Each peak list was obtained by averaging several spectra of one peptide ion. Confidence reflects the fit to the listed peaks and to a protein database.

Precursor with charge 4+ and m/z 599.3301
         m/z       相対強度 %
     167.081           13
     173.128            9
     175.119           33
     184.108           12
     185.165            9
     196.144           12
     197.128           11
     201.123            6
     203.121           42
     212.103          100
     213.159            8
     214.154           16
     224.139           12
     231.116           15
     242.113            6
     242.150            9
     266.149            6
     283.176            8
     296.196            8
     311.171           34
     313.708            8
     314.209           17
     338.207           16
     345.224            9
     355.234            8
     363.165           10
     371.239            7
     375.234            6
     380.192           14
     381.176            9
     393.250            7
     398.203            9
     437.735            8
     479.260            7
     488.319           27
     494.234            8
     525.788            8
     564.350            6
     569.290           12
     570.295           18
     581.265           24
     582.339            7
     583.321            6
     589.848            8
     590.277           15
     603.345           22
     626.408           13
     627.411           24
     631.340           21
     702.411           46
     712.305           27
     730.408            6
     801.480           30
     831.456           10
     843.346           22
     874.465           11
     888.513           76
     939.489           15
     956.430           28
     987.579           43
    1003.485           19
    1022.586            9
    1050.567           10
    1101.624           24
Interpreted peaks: b10^2+ 525.79 | y6 631.34 | y7 730.41 | y8 831.46 | a10 1022.59 | b10 1050.57
Candidate: PAQAVNRDVVIGETITVGELANK (about even)

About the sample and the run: The sample comes from Escherichia coli. Fragmentation used: HCD.